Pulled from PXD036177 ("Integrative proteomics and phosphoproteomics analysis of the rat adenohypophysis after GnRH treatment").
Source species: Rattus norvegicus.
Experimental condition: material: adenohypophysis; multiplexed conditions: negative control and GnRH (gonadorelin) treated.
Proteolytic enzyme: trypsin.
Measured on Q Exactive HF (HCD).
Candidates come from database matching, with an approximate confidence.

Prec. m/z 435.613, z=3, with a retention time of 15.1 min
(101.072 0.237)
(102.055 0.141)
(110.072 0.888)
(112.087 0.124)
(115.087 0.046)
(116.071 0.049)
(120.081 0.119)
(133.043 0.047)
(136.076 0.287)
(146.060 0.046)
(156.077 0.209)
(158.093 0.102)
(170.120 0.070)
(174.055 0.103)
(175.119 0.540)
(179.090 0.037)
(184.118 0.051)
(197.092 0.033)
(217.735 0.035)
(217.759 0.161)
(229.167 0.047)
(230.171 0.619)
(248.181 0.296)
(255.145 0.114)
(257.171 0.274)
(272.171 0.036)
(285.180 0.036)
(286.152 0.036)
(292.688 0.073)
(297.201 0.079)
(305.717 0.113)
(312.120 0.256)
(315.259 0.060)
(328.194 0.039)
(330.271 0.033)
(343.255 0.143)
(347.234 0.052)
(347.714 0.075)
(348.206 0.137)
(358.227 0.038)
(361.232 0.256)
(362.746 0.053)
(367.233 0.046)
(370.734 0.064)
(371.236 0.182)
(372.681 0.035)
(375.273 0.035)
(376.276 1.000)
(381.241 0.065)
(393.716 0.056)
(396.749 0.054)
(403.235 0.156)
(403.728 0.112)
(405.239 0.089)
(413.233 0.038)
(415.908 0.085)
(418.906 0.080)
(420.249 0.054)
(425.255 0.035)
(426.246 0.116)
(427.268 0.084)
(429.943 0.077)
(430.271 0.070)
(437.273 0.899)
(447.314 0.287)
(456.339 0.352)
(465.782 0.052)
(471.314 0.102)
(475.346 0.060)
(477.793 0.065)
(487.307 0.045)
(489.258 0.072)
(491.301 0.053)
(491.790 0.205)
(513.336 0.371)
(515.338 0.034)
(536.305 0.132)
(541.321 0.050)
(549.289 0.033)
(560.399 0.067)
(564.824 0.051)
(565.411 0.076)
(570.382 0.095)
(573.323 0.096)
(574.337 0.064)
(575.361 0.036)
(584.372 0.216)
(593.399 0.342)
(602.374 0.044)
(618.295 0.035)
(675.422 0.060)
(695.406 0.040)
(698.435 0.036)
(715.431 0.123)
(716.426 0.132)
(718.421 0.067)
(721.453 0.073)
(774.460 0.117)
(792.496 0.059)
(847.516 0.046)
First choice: [TMT6plex]-ILHQAHK[TMT6plex] - 99%
Intensity explained: 40%
Bond coverage: 6 of 6
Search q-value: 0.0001
Observed mass: 1303.817 Da
Residues the ladder does not order: none
Interpreted peaks:
- immonium Q, 101.072
- immonium H, 110.072
- whole tag, 230.171
- y2++, 257.171
- y3++, 292.688
- b3++, 297.201
- a1+, 315.259
- b1+, 343.255
- y4-NH3++, 348.206
- b4++, 361.232
- y1+, 376.276
- b5++, 396.749
- y5++, 425.255
- b2+, 456.339
- y2+, 513.336
- y3+, 584.372
- b3+, 593.399
- y4-NH3+, 695.406
- b4+, 721.453
- b5+, 792.496